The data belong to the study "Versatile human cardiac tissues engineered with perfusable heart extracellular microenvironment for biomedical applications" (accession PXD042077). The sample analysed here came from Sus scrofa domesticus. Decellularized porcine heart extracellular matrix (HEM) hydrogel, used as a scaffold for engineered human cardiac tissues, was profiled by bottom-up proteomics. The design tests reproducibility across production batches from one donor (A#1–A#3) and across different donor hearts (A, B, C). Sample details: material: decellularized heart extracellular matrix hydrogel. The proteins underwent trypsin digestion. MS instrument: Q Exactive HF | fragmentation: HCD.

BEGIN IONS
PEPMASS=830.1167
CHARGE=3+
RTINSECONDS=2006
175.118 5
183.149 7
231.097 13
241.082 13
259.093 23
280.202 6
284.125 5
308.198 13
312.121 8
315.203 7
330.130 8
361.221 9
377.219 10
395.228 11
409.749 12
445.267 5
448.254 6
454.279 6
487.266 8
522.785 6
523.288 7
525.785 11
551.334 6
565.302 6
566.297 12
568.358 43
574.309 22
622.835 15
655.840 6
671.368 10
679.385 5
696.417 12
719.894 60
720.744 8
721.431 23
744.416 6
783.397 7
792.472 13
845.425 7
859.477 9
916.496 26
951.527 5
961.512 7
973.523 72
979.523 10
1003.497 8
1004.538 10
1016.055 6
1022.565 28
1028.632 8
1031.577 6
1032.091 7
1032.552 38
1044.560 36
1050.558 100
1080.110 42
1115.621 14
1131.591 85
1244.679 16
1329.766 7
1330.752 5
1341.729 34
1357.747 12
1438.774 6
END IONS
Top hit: EEAPSLRPVAPPISAGGYQPRPAK (99%)
Monoisotopic mass: 2487.3234 Da; Precursor mass error: +2.0 ppm; Observed mass: 2487.328 Da
Peak labels: 315.203 y3+, 568.358 y5+, 696.417 y6+, 859.477 y7+, 916.496 y8+, 973.523 y9+, 487.266 y9++, 1044.560 y10+, 522.785 y10++, 1131.591 y11+, 566.297 y11++, 1341.729 y13+, 671.368 y13++, 1438.774 y14+, 719.894 y14++, 1031.577 y20++, 1080.110 y21++, 1115.621 y22++, 259.093 b2+, 330.130 b3+, 783.397 b7+, 979.523 b9+, 1050.558 b10+, 525.785 b10++, 574.309 b11++, 622.835 b12++, 1357.747 b13+, 679.385 b13++, 454.279 y4-NH3+, 551.334 y5-NH3+, 241.082 b2-H2O+, 312.121 b3-H2O+, 961.512 b9-H2O+, 1032.552 b10-H2O+, 565.302 b11-H2O++, 231.097 a2+, 951.527 a9+, 1022.565 a10+, 308.198 int. PPI, 395.228 int. PPIS, 523.288 int. PPISAG